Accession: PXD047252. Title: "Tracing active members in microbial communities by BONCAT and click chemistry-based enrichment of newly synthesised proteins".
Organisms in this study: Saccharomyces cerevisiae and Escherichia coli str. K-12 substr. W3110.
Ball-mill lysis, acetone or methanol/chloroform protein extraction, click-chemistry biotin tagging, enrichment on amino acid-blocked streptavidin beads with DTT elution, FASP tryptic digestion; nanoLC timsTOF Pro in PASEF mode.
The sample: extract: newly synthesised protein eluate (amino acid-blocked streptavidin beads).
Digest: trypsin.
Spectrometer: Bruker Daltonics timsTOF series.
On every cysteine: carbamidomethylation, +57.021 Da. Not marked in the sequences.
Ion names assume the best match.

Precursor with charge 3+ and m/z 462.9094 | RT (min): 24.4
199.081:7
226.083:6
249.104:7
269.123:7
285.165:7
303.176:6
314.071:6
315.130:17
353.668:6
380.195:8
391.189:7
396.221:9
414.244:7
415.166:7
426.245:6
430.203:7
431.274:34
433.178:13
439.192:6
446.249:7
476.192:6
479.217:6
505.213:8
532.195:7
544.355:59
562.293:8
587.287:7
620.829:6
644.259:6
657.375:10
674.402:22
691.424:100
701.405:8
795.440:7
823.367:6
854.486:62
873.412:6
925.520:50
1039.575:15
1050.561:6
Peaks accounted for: 303.18 is y2 +QR, 431.27 is y3 +K, 544.36 is y4 +I, 691.42 is y5 +F, 854.49 is y6 +Y, 925.52 is y7 +A, 1039.58 is y8 +N, 285.17 is y2-18, 414.24 is y3-17, 674.40 is y5-17, 315.13 is internal AEN
Best match: FAENAYFIKQR
How sure: 0.99
Could also be: none
Modifications: none; Chemical formula: C65H95N17O17; Theoretical neutral mass: 1385.7092 Da; Precursor error: -2.0 ppm; Intensity explained: 65%; Backbone bonds with an ion: 7 of 10; From protein: Tryptophanase (tnaA, Q8XB34)